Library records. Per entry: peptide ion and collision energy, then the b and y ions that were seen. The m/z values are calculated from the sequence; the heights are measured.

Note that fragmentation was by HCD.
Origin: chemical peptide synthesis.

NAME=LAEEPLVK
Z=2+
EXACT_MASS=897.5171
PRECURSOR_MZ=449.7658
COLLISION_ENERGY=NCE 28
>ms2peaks
147.113 13 (y1)
185.128 51 (b2)
228.663 2 (y4^2+)
246.181 6 (y2)
314.171 5 (b3)
393.224 5 (y7^2+)
443.214 3 (b4)
456.318 35 (y4)
540.266 3 (b5)
585.361 15 (y5)
714.403 100 (y6)
785.440 85 (y7)
$$$$

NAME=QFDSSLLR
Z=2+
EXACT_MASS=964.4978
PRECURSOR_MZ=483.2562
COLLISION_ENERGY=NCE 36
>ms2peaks
175.119 77 (y1)
288.203 52 (y2)
391.161 3 (b3)
401.287 50 (y3)
488.319 71 (y4)
575.351 100 (y5)
$$$$

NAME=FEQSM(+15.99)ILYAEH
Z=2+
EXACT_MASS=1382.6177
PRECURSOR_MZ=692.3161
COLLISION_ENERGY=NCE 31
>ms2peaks
156.077 100 (y1)
277.118 49 (b2)
285.119 23 (y2)
356.156 51 (y3)
405.177 22 (b3)
490.231 4 (y8^2+)
492.209 3 (b4)
519.220 67 (y4)
554.261 6 (y9^2+)
632.304 47 (y5)
639.244 7 (b5)
745.388 27 (y6)
752.328 8 (b6)
865.412 4 (b7)
892.423 13 (y7)
979.455 35 (y8)
1107.514 11 (y9)
1236.557 2 (y10)
$$$$

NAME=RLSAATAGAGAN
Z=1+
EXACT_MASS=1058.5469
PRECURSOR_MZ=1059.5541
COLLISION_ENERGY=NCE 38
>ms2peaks
133.061 34 (y1)
261.119 18 (y3)
270.192 51 (b2)
357.224 41 (b3)
428.262 26 (b4)
460.215 18 (y6)
499.299 36 (b5)
600.346 35 (b6)
728.405 26 (b8)
856.464 52 (b10)
927.501 100 (b11)
$$$$

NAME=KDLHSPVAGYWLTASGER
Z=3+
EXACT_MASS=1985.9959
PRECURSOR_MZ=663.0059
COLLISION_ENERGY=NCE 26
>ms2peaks
175.119 3 (y1)
244.129 1 (b2)
310.654 4 (y6^2+)
361.183 8 (y3)
367.196 3 (y7^2+)
389.216 4 (b7^2+)
424.735 6 (b8^2+)
448.215 21 (y4)
453.246 7 (b9^2+)
460.235 7 (y8^2+)
494.272 4 (b4)
519.252 32 (y5)
534.777 24 (b10^2+)
581.304 5 (b5)
620.300 100 (y6)
627.817 43 (b11^2+)
684.359 34 (b12^2+)
703.857 2 (y13^2+)
733.384 54 (y7)
734.883 10 (b13^2+)
770.401 4 (b14^2+)
777.425 6 (b7)
813.917 1 (b15^2+)
848.462 6 (b8)
872.444 2 (y16^2+)
905.484 10 (b9)
919.463 22 (y8)
1068.547 28 (b10)
1082.526 3 (y9)
1139.548 6 (y10)
1210.585 1 (y11)
1254.627 7 (b11)
1367.711 1 (b12)
$$$$

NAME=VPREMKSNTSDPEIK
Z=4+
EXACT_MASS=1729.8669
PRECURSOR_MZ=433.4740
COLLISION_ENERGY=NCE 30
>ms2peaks
147.113 36 (y1)
197.128 2 (b2)
243.650 30 (y4^2+)
260.197 38 (y2)
389.239 6 (y3)
471.745 7 (b8^2+)
482.272 3 (b4)
486.292 100 (y4)
522.269 6 (b9^2+)
544.607 28 (y14^3+)
601.319 22 (y5)
613.313 4 (b5)
623.298 17 (b11^2+)
688.351 6 (y6)
741.408 3 (b6)
990.474 3 (y9)
$$$$

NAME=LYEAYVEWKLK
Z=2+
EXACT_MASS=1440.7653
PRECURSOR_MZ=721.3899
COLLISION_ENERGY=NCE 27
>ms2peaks
147.113 22 (y1)
260.197 13 (y2)
277.155 82 (b2)
388.292 11 (y3)
406.197 47 (b3)
477.234 33 (b4)
574.371 20 (y4)
583.316 47 (y9^2+)
640.298 9 (b5)
664.848 58 (y10^2+)
802.482 53 (y6)
868.409 9 (b7)
965.545 67 (y7)
1036.583 74 (y8)
1165.625 100 (y9)
1295.667 12 (b10)
1328.688 10 (y10)
$$$$

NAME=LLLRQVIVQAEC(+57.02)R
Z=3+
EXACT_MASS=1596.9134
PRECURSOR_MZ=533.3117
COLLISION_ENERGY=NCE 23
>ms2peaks
175.119 2 (y1)
227.175 11 (b2)
268.118 4 (y4^2+)
312.713 3 (b5^2+)
332.148 17 (y5^2+)
335.150 10 (y2)
362.247 45 (b6^2+)
381.682 32 (y6^2+)
418.789 43 (b7^2+)
438.224 5 (y7^2+)
464.192 28 (y3)
468.324 22 (b8^2+)
496.361 1 (b4)
532.353 15 (b9^2+)
535.229 76 (y4)
567.872 9 (b10^2+)
624.419 5 (b5)
629.838 5 (y10^2+)
632.393 1 (b11^2+)
663.288 100 (y5)
686.380 53 (y11^2+)
723.488 63 (b6)
742.922 9 (y12^2+)
762.356 74 (y6)
836.572 73 (b7)
875.440 9 (y7)
935.640 24 (b8)
1063.699 3 (b9)
$$$$

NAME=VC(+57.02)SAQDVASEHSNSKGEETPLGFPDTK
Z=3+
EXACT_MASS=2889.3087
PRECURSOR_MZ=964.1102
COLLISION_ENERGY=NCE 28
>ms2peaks
248.160 34 (y2)
260.106 77 (b2)
347.138 17 (b3)
418.175 13 (b4)
460.240 66 (y4)
664.330 15 (y6)
874.467 45 (y8)
958.408 40 (b18^2+)
975.515 16 (y9)
1030.482 28 (y19^2+)
1066.000 47 (y20^2+)
1115.535 25 (y21^2+)
1173.048 31 (y22^2+)
1237.078 20 (y23^2+)
1272.596 18 (y24^2+)
1290.621 18 (y12)
1316.112 100 (y25^2+)
$$$$

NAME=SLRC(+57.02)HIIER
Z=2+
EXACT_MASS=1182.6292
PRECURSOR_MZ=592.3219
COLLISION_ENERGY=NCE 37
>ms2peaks
175.119 100 (y1)
417.246 16 (y3)
492.264 15 (y7^2+)
517.255 14 (b4)
654.314 18 (b5)
767.398 21 (b6)
827.419 22 (y6)
880.482 14 (b7)
1009.525 25 (b8)
$$$$

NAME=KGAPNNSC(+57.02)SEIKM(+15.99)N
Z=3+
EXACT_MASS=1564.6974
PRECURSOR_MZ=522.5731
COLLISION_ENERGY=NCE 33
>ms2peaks
133.061 29 (y1)
186.124 5 (b2)
234.632 7 (b5^2+)
257.161 53 (b3)
261.141 6 (y4^2+)
280.096 48 (y2)
291.653 41 (b6^2+)
335.169 81 (b7^2+)
354.214 12 (b4)
369.179 6 (y6^2+)
408.191 100 (y3)
415.185 4 (b8^2+)
449.194 11 (y7^2+)
458.701 1 (b9^2+)
468.257 83 (b5)
492.710 2 (y8^2+)
521.275 75 (y4)
582.299 96 (b6)
650.318 31 (y5)
655.279 4 (y11^2+)
669.331 60 (b7)
717.329 5 (b13^2+)
737.350 82 (y6)
829.362 15 (b8)
897.380 25 (y7)
916.394 6 (b9)
984.412 5 (y8)
1045.437 15 (b10)
1158.521 5 (b11)
1286.616 3 (b12)
$$$$

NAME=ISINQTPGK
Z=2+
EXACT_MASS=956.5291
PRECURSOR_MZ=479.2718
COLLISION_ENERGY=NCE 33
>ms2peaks
147.113 6 (y1)
201.123 42 (b2)
204.134 9 (y2)
265.650 1 (y5^2+)
301.187 100 (y3)
314.207 1 (b3)
322.672 1 (y6^2+)
379.214 5 (y7^2+)
402.235 22 (y4)
422.730 1 (y8^2+)
428.250 1 (b4)
530.293 11 (y5)
556.309 1 (b5)
644.336 53 (y6)
657.357 1 (b6)
757.420 38 (y7)
811.431 1 (b8)
844.452 62 (y8)
$$$$